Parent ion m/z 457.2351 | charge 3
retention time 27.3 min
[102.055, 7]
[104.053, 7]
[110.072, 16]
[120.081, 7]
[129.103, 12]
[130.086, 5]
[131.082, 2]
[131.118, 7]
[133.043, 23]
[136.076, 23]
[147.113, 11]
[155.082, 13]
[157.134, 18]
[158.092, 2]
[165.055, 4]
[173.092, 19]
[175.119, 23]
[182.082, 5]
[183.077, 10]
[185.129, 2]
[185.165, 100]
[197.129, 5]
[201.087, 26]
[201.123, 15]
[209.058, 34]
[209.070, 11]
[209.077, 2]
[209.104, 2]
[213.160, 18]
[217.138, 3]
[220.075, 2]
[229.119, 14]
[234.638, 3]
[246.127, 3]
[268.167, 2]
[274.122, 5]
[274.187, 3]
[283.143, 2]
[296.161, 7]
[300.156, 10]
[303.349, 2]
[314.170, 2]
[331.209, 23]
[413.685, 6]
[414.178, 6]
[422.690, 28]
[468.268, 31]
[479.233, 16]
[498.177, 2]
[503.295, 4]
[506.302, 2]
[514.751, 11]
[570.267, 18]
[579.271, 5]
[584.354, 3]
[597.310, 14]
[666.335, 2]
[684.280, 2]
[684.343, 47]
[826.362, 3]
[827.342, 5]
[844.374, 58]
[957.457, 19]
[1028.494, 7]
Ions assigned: 175.119: y1, 274.187: y2, 331.209: y3, 468.268: y4, 234.638: y4^2, 597.310: y5, 684.343: y6, 844.374: y7, 422.690: y7^2, 957.457: y8, 479.233: y8^2, 1028.494: y9, 514.751: y9^2, 579.271: y10^2, 213.160: b2, 158.092: y1-NH3, 666.335: y6-H2O, 826.362: y7-H2O, 827.342: y7-NH3, 413.685: y7-H2O^2, 414.178: y7-NH3^2, 570.267: y10-H2O^2, 185.165: a2, 157.134: int(AL-CO), 173.092: int(EA-CO), 183.077: int(EA-H2O), 185.129: int(AL), 201.087: int(EA), 201.123: int(VE-CO), 229.119: int(VE), 246.127: int(LC(cam)-CO), 274.122: int(LC(cam)), 296.161: int(EAL-H2O), 300.156: int(VEA), 314.170: int(EAL), 102.055: imm(E), 110.072: imm(H), 133.043: imm(C(cam))
Peptide: LVEALC(cam)SEHGVR
Probability correct: 0.99
Formula: C57H96N18O19S; Share of listed intensity explained: 78%; Bonds covered: 10 of 11; Observed mass: 1368.683 Da

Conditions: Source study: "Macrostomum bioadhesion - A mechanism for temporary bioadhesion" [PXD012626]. The material is from Macrostomum lignano. Recorded for this sample: strain: DV1; material: tail tissue; extract: deglycosylated. For digestion, trypsin was used. Measured on Q Exactive (HCD).